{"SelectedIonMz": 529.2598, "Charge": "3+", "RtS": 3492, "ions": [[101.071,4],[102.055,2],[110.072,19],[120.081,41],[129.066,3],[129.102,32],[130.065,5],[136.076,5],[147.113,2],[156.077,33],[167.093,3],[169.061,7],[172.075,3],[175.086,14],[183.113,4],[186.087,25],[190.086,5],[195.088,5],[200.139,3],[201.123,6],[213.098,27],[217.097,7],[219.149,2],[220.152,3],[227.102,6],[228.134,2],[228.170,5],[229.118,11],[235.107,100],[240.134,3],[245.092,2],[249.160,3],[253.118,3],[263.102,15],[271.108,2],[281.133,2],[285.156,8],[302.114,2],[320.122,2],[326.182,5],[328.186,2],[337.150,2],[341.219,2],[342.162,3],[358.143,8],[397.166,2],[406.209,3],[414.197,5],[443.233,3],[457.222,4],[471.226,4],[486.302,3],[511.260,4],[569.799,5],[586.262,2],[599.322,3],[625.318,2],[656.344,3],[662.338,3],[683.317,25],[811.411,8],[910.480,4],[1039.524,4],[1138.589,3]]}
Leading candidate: DFGQVEVKPEMIGH
Conf.: very strong, 99%
Modifications: none; Error: -1.9 ppm; Cleavages seen: 12 of 13; From protein: 40S ribosomal protein S15 (RpS15, Q7JZW2); Location: 104-117; Species: Drosophila melanogaster; Termini: one end was not made by the enzyme; Residues the ladder does not order: D1-F2
Marked peaks: 235.11 (a2) | 120.08 (imm. F) | 156.08 (y1) | 213.10 (y2) | 683.32 (y6) | 186.09 (internal GQ) | 110.07 (imm. H) | 263.10 (b2) | 229.12 (y4++) | 358.14 (internal PEM) | 285.16 (internal GQV) | 811.41 (y7) | 227.10 (internal PE) | 414.20 (internal GQVE) | 326.18 (y3) | 569.80 (y10++) | 195.09 (y2-H2O) | 228.17 (internal VK) | 457.22 (y4) | 471.23 (internal PEMI) | 910.48 (y8) | 101.07 (imm. Q) | 511.26 (y9-H2O++) | 1039.52 (y9) | 406.21 (y7++) | 662.34 (y12++) | 342.16 (y6++) | 1138.59 (y10) | 200.14 (internal QV-CO) | 245.09 (b2-H2O) | 328.19 (internal VEV) | 228.13 (internal QV) | 302.11 (b3-H2O) | 586.26 (y5) | 625.32 (y11-NH3++) | 102.06 (imm. E) | 320.12 (b3)

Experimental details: Species sampled: Drosophila melanogaster. The digest was prepared with trypsin. Fragmentation was carried out by HCD, with Q Exactive as the instrument.